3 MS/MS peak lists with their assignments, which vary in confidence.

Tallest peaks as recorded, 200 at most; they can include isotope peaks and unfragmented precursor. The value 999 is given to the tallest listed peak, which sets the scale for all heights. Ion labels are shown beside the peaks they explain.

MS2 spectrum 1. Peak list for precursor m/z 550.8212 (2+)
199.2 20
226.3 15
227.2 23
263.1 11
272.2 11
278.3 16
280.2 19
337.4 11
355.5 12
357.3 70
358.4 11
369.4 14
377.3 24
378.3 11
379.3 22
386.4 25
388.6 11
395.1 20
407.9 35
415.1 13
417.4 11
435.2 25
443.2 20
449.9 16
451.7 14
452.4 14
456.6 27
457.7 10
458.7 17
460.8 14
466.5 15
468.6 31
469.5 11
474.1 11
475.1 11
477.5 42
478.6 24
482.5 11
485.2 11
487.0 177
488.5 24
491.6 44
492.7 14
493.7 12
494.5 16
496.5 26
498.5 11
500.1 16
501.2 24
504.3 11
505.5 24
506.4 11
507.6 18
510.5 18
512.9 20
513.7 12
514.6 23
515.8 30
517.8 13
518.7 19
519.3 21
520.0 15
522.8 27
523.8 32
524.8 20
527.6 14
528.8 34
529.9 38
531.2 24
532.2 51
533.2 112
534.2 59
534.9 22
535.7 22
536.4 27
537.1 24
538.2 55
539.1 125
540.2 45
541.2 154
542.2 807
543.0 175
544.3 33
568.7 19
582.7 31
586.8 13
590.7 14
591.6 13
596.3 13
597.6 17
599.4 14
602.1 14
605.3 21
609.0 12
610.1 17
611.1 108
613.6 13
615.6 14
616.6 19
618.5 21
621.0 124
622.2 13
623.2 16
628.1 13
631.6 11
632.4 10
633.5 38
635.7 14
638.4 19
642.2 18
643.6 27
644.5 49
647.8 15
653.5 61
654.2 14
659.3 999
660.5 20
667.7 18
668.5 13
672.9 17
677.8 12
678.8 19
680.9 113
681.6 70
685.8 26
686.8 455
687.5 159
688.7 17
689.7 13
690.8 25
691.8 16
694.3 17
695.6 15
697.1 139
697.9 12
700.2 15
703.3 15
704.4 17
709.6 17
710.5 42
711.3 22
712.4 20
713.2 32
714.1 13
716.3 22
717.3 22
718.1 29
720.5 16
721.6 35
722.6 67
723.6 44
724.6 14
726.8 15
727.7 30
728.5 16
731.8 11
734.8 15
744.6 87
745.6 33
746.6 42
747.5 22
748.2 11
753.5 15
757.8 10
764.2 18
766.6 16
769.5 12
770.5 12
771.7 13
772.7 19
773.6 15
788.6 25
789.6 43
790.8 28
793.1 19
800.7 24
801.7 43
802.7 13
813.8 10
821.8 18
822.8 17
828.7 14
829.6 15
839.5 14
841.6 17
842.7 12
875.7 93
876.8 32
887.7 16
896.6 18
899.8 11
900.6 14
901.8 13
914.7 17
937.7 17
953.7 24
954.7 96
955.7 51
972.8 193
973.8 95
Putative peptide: none found

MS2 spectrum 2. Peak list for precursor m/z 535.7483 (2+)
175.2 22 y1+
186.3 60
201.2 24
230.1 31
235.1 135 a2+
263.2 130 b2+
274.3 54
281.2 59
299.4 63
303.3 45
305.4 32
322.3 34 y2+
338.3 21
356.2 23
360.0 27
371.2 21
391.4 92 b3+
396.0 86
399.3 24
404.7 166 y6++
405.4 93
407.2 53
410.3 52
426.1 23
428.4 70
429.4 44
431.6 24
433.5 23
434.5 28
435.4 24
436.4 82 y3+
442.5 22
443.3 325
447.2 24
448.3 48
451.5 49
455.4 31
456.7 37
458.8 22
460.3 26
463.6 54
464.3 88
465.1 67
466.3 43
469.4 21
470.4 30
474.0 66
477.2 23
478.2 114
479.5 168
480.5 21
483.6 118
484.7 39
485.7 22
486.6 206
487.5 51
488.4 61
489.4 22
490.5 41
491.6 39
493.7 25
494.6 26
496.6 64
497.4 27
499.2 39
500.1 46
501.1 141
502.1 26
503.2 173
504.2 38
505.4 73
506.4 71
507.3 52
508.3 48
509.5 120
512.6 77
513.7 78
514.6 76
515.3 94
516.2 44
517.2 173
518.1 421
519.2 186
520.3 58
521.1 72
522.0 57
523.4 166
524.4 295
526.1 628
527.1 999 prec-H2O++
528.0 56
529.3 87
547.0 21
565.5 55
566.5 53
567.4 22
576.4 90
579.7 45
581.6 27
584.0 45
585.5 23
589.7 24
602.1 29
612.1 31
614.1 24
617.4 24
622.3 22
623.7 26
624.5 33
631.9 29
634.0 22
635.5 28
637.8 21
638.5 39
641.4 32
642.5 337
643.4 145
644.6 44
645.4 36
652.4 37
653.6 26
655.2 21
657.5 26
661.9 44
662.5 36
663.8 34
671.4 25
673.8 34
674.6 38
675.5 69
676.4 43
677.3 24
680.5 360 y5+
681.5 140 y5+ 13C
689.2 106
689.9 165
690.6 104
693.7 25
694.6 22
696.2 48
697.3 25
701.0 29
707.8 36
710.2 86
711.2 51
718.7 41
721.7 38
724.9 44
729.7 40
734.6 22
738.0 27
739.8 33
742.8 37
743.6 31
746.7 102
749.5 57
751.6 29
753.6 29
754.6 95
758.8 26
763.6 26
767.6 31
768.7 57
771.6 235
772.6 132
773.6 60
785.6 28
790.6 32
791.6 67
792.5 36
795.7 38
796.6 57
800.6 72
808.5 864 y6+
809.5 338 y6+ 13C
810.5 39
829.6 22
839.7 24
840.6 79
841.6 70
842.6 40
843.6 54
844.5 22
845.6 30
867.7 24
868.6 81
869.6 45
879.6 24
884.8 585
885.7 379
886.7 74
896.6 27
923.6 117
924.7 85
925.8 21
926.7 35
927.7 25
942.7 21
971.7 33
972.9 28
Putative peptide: VYQDENFR - 0.75

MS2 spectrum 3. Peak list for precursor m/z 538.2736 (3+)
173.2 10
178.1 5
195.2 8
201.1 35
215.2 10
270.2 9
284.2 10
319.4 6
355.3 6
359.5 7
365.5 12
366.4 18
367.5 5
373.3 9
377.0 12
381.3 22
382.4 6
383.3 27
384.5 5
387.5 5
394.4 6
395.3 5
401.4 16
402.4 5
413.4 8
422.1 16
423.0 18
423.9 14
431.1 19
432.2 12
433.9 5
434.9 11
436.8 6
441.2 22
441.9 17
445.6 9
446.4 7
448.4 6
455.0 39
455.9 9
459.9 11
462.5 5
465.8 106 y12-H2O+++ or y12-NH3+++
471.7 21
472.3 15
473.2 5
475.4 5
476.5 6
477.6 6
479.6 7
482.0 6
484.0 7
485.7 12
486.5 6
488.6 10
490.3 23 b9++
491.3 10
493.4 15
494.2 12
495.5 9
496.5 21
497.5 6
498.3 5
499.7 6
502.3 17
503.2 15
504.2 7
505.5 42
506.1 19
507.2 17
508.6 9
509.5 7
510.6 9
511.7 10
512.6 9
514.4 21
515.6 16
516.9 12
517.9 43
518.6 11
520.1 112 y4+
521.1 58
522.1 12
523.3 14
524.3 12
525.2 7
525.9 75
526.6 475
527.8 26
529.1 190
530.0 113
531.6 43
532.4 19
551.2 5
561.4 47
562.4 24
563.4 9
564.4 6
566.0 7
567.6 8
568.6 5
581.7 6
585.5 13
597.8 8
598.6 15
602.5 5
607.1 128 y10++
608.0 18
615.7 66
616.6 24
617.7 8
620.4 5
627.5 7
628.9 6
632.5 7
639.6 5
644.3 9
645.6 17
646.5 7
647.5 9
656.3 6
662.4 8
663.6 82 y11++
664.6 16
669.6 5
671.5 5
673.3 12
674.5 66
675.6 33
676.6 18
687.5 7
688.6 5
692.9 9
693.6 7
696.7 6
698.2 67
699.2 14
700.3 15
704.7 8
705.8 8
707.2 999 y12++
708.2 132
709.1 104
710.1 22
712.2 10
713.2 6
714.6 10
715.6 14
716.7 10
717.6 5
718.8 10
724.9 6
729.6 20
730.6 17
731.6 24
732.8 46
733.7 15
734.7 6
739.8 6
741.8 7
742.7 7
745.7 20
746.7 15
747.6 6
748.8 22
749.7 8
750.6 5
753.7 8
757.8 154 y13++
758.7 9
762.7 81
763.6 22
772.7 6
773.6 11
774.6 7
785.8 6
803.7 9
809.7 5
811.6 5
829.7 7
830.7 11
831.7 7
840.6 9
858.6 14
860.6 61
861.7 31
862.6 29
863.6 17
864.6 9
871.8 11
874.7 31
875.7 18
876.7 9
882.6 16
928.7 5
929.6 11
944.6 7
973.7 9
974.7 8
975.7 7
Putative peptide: VTSLENTHPNPTFR - 0.90

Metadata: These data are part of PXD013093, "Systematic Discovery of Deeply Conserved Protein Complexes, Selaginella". Sample origin: Selaginella moellendorffii. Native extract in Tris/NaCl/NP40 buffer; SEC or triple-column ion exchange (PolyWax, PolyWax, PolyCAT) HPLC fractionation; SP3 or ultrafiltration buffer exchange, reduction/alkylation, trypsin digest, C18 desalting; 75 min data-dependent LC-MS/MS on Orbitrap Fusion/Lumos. Protease for the digest: trypsin. The instrument in this experiment was Orbitrap Fusion Lumos. MS2 resolution: low (0.5 m/z tolerance).